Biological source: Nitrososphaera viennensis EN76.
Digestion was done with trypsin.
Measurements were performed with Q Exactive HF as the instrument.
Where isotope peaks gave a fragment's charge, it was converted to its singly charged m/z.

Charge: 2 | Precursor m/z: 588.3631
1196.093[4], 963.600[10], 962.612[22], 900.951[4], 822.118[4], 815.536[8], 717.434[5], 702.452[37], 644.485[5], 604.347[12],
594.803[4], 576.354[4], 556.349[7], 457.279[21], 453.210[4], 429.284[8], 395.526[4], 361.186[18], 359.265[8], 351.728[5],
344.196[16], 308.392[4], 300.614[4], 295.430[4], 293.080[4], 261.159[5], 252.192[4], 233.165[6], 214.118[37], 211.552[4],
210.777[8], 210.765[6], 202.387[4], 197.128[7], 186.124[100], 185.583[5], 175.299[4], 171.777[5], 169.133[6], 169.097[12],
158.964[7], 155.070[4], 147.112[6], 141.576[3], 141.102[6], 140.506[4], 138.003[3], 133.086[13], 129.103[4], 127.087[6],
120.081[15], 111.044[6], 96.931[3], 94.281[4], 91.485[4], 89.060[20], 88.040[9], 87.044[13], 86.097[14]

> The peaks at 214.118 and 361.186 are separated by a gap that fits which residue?
The residue mass of phenylalanine (F) is 147.068, which matches the gap of 147.068.

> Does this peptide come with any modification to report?
No, none.

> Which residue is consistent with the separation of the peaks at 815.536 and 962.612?
The gap equals 147.076 and corresponds to phenylalanine (F), which has a residue mass of 147.068.

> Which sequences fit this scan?
NVFLPVFIVK, very strong, 99%

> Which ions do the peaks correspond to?
imm. L/I (86.097); imm. F (120.081); y1-18 (129.103); y1 (147.112); internal PV-28 (169.133); a2 (186.124); internal PV (197.128); b2 (214.118); internal FL-28 (233.165); internal FL (261.159); internal PVF (344.196); y6^2 (351.728); y3 (359.265); b3 (361.186); internal VFLP (457.279); internal PVFIV (556.349); y6 (702.452); y7 (815.536); y8 (962.612)

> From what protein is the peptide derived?
Putative Mg-chelatase subunit (NVIE_008220, A0A060HIB4), residues 334 to 343.

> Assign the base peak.
Ion a2 is the peak at m/z 186.124: the first 2 residues (NV), charge 1+, minus CO.